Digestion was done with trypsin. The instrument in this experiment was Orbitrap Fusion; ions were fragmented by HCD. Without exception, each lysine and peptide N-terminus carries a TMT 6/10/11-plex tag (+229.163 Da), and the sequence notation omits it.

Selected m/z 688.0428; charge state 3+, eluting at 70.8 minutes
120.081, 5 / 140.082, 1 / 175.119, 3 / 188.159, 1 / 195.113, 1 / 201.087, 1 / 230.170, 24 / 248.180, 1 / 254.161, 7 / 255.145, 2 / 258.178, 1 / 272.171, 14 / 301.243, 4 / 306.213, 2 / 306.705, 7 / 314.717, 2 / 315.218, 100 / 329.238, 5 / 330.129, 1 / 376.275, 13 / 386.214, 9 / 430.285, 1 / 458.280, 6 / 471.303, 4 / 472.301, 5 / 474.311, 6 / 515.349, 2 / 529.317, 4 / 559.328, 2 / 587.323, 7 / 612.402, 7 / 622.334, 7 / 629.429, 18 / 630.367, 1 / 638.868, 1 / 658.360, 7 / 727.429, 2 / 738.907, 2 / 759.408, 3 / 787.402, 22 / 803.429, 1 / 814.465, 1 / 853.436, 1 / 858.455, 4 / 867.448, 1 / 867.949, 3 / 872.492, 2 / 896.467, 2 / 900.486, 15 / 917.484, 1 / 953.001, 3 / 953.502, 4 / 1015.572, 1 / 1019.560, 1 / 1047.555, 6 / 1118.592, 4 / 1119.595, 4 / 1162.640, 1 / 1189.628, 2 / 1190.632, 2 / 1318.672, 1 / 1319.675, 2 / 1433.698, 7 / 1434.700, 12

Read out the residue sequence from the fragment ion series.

The neutral mass calculated from the precursor m/z 688.0428 and charge 3+ is 2061.107 Da.

y fragments, read from the C-terminus, starting with one water and one proton (19.018):
y1 376.275: +357.257 = K(+229.16)
y3 629.429: +253.154 = a mass that would fit P + R
y ion 1015.572: +386.143 = an unread stretch
y ion 1162.640: +147.068 = F
The gap from the last y ion to the whole peptide (MH+) is 899.47, which corresponds to an unread stretch

b ions: N-terminus first, starting mass one proton (1.007):
b1 329.238: +328.231 = V with the terminal +229.16
b2 458.280: +129.042 = E
b3 587.323: +129.043 = E
b4 658.360: +71.037 = A
b5 787.402: +129.042 = E
b6 900.486: +113.084 = L/I
b7 1047.555: +147.069 = F
b8 1118.592: +71.037 = A
b9 1189.628: +71.036 = A
b10 1318.672: +129.044 = E
b11 1433.698: +115.026 = D
What remains between the final b ion and the whole peptide (MH+, less water)? 610.41 = an unread stretch

That gives VEEAELFAAED<gap 253.154>K; these steps do not settle the rest. L stands for leucine or isoleucine, which have the same mass.

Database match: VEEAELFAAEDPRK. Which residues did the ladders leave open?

253.154: PR, 253.154 by calculation
The peptide's calculated mass is 2061.115 Da.

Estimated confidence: 99%
Marked peaks: 315.218 y3²⁺, 230.170 whole tag, 787.402 b5, 629.429 y3, 900.486 b6, 376.275 y1, 1434.700 b11 13C, 306.705 y3-NH3²⁺, 612.402 y3-NH3, 254.161 int. PR, 587.323 b3, 658.360 b4, 1433.698 b11, 1047.555 b7, 458.280 b2, 329.238 b1, 120.081 imm. F, 301.243 a1, 1119.595 b8 13C, 1118.592 b8, 759.408 a5, 559.328 a3, 1190.632 b9 13C, 515.349 y2-NH3, 1189.628 b9, 872.492 a6, 727.429 y4-NH3, 1319.675 b10 13C, 430.285 a2, 1015.572 y7, 1162.640 y8, 201.087 int. EA, 630.367 a4, 1019.560 a7, 867.448 y13²⁺, 1318.672 b10, 330.129 int. EEA, 258.178 y2-NH3²⁺